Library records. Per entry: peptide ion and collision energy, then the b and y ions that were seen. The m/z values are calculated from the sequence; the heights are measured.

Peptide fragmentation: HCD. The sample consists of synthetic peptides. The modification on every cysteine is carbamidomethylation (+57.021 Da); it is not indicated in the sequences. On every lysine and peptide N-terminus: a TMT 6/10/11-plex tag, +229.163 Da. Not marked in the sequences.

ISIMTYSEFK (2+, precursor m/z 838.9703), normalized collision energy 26
- 343.254 <100> b1
- 376.276 <61> y1
- 430.286 <51> b2
- 523.344 <56> y2
- 543.370 <58> b3
- 652.387 <21> y3
- 674.411 <51> b4
- 739.419 <42> y4
- 775.459 <37> b5
- 902.482 <36> y5
- 938.522 <21> b6
- 1003.530 <55> y6
- 1025.554 <14> b7
- 1134.570 <64> y7
- 1154.596 <39> b8
- 1247.654 <21> y8
- 1301.665 <17> b9
- 1334.686 <97> y9

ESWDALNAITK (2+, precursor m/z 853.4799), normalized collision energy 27
- 359.213 <39> b1
- 376.276 <42> y1
- 446.245 <21> b2
- 477.323 <56> y2
- 590.407 <26> y3
- 632.324 <18> b3
- 661.445 <21> y4
- 747.351 <100> b4
- 775.488 <36> y5
- 818.388 <26> b5
- 888.572 <17> y6
- 931.472 <26> b6
- 959.609 <64> y7
- 1045.515 <17> b7
- 1074.636 <13> y8
- 1116.552 <15> b8
- 1229.636 <20> b9
- 1260.715 <8> y9
- 1330.684 <6> b10
- 1347.747 <13> y10

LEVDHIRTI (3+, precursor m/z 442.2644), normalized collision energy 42
- 132.102 <4> y1
- 233.150 <5> y2
- 320.200 <8> y5²⁺
- 343.254 <61> b1
- 389.251 <47> y3
- 412.229 <7> b5²⁺
- 472.297 <100> b2
- 502.335 <43> y4
- 571.365 <14> b3
- 639.394 <24> y5
- 686.392 <47> b4
- 754.421 <8> y6

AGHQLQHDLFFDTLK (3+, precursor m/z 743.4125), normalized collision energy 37
- 120.081 <5> F immonium
- 248.147 <2> b3²⁺
- 301.207 <5> b1
- 312.177 <34> b4²⁺
- 358.229 <5> b2
- 368.719 <15> b5²⁺
- 376.276 <39> y1
- 432.748 <16> b6²⁺
- 489.360 <16> y2
- 495.288 <26> b3
- 501.278 <11> b7²⁺
- 558.791 <100> b8²⁺
- 590.407 <33> y3
- 615.333 <22> b9²⁺
- 623.346 <34> b4
- 682.874 <2> y9²⁺
- 688.867 <7> b10²⁺
- 705.434 <26> y4
- 736.430 <25> b5
- 819.915 <3> b12²⁺
- 852.503 <31> y5
- 864.489 <34> b6
- 999.571 <22> y6
- 1001.548 <3> b7
- 1112.655 <11> y7
- 1116.575 <2> b8
- 1227.682 <9> y8
- 1229.659 <2> b9
- 1364.741 <3> y9

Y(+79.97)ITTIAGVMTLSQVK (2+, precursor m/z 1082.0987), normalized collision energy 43
- 376.276 <69> y1
- 473.200 <100> b1
- 475.344 <32> y2
- 586.284 <31> b2
- 603.403 <16> y3
- 687.332 <23> b3
- 690.435 <32> y4
- 788.379 <24> b4
- 803.519 <11> y5
- 901.463 <15> b5
- 904.567 <11> y6
- 972.500 <17> b6
- 1029.522 <17> b7
- 1035.607 <7> y7
- 1128.590 <7> b8
- 1191.697 <5> y9
- 1262.734 <5> y10

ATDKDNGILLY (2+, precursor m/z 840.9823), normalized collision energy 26
- 295.165 <1> y2
- 301.207 <2> b1
- 495.287 <17> b5²⁺
- 517.282 <9> b3
- 552.308 <3> b6²⁺
- 580.819 <6> b7²⁺
- 637.361 <38> b8²⁺
- 692.398 <1> y6
- 693.903 <81> b9²⁺
- 750.445 <100> b10²⁺
- 989.567 <3> b5
- 1164.683 <6> y8
- 1273.715 <3> b8
- 1380.757 <1> y10
- 1386.799 <1> b9

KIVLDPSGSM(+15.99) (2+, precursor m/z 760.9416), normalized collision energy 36
- 166.053 <21> y1
- 253.085 <11> y2
- 310.107 <6> y3
- 397.139 <3> y4
- 494.192 <15> y5
- 514.349 <100> b5²⁺
- 562.876 <3> b6²⁺
- 587.428 <20> b1
- 606.392 <5> b7²⁺
- 609.218 <1> y6
- 634.903 <3> b8²⁺
- 678.419 <2> b9²⁺
- 700.512 <13> b2
- 799.581 <17> b3
- 912.665 <11> b4
- 1027.692 <40> b5
- 1211.776 <2> b7

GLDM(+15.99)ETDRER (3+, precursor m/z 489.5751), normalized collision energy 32
- 175.119 <28> y1
- 230.635 <64> y3²⁺
- 287.192 <2> b1
- 288.148 <5> y4²⁺
- 304.162 <7> y2
- 338.672 <37> y5²⁺
- 400.276 <11> b2
- 403.194 <6> y6²⁺
- 460.263 <4> y3
- 476.711 <42> y7²⁺
- 515.303 <100> b3
- 582.282 <3> b8²⁺
- 646.803 <12> b9²⁺
- 662.338 <6> b4
- 676.337 <2> y5
- 791.381 <5> b5
- 1007.455 <6> b7

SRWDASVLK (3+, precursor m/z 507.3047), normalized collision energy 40
- 237.155 <19> b2²⁺
- 245.184 <1> y2²⁺
- 317.202 <3> b1
- 330.195 <3> b3²⁺
- 376.276 <69> y1
- 387.708 <100> b4²⁺
- 423.227 <6> b5²⁺
- 466.743 <22> b6²⁺
- 473.303 <6> b2
- 489.360 <85> y2
- 516.277 <13> b7²⁺
- 572.819 <7> b8²⁺
- 588.428 <16> y3
- 602.356 <1> y8²⁺
- 659.383 <3> b3
- 675.460 <19> y4
- 746.497 <27> y5
- 774.410 <13> b4
- 845.447 <4> b5
- 861.524 <5> y6
- 932.479 <12> b6
- 1031.547 <11> b7
- 1047.604 <3> y7
- 1144.631 <5> b8

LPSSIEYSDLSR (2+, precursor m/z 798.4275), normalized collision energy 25
- 175.119 <8> y1
- 262.151 <2> y2
- 343.254 <100> b1
- 375.235 <33> y3
- 440.307 <1> b2
- 527.339 <2> b3
- 577.294 <2> y5
- 614.371 <3> b4
- 627.304 <8> y11²⁺
- 727.455 <4> b5
- 740.357 <11> y6
- 856.498 <12> b6
- 869.400 <4> y7
- 1019.561 <3> b7
- 1069.516 <2> y9
- 1106.593 <2> b8
- 1156.548 <2> y10
- 1221.620 <24> b9
- 1253.601 <98> y11
- 1334.704 <3> b10
- 1421.736 <4> b11

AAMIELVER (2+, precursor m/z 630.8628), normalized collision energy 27
- 175.119 <100> y1
- 301.207 <32> b1
- 372.244 <20> b2
- 403.230 <6> y3
- 503.285 <24> b3
- 516.314 <55> y4
- 616.369 <18> b4
- 645.357 <9> y5
- 745.412 <94> b5
- 758.441 <12> y6
- 858.496 <56> b6
- 889.481 <18> y7
- 957.564 <40> b7
- 960.518 <34> y8
- 1086.607 <70> b8

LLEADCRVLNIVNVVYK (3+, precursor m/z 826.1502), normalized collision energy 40
- 343.254 <71> b1
- 376.276 <77> y1
- 456.338 <38> b2
- 539.339 <90> y2
- 544.292 <19> b7²⁺
- 585.381 <42> b3
- 593.826 <4> b8²⁺
- 638.407 <56> y3
- 650.368 <5> b9²⁺
- 656.418 <23> b4
- 707.390 <49> b10²⁺
- 737.476 <19> y4
- 763.932 <22> b11²⁺
- 771.445 <100> b5
- 813.466 <26> b12²⁺
- 851.519 <35> y5
- 853.503 <91> y12²⁺
- 870.487 <87> b13²⁺
- 911.016 <3> y13²⁺
- 920.022 <23> b14²⁺
- 931.476 <11> b6
- 946.535 <10> y14²⁺
- 950.587 <25> y6
- 969.556 <22> b15²⁺
- 1011.056 <8> y15²⁺
- 1051.088 <3> b16²⁺
- 1063.671 <8> y7
- 1067.598 <17> y16²⁺
- 1087.577 <5> b7
- 1177.714 <8> y8
- 1290.798 <5> y9
- 1389.867 <3> y10
- 1413.772 <5> b10
- 1739.968 <4> b13

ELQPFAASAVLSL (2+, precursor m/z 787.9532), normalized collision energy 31
- 132.102 <5> y1
- 219.134 <22> y2
- 332.218 <10> y3
- 359.213 <5> b1
- 472.297 <5> b2
- 600.355 <100> b3
- 697.408 <2> b4
- 844.477 <32> b5
- 915.514 <34> b6
- 986.551 <24> b7
- 1073.583 <15> b8
- 1144.620 <37> b9
- 1243.688 <29> b10